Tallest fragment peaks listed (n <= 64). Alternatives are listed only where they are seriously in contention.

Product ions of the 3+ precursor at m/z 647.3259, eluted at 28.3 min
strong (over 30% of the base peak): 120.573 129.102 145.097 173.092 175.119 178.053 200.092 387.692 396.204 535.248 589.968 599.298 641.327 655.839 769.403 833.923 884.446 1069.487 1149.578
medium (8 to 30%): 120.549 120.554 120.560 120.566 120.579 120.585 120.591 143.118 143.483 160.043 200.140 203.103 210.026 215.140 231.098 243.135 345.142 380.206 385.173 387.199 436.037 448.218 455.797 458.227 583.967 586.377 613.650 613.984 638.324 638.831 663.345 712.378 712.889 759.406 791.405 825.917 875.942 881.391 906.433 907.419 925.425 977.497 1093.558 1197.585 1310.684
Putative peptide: TATENLIKYDQKSSADR, probability 99%
Modifications: none
Intensity explained: 65%
Cleavages seen: 15 of 16
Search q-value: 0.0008
Observed mass: 1938.956 Da
Order not shown by the fragments: S14-A15
Annotated peaks: a2 145.097, b2 173.092, y1 175.119, internal TE-CO 203.103, internal TE 231.098, internal TEN 345.142, b4-H2O 385.173, y7-H2O++ 387.199, y7-NH3++ 387.692, y7++ 396.204, y4 448.218, internal TENL 458.227, y5 535.248, y15+++ 589.968, y10++ 599.298, y16+++ 613.650, y16+++ 13C 613.984, precursor-H2O+++ 641.327, y11++ 655.839, y6 663.345, y12++ 712.378, y13++ 769.403, y7 791.405, b15++ 825.917, y14++ 833.923, y15-NH3++ 875.942, y15++ 884.446, y8 906.433, y9 1069.487, b10 1149.578, y10 1197.585

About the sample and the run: Sampled organism(s): Caenorhabditis elegans. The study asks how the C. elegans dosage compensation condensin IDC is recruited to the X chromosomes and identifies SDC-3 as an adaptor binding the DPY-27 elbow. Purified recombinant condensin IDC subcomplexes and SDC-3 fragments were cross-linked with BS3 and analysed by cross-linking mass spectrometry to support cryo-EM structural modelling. Experimental condition: treatment: BS3 cross-linking; dose: 0.5 mM BS3; extract: in-gel trypsin digest of cross-linked bands. Proteolysis was carried out with trypsin. Mass spectrometer used: Orbitrap Ascend.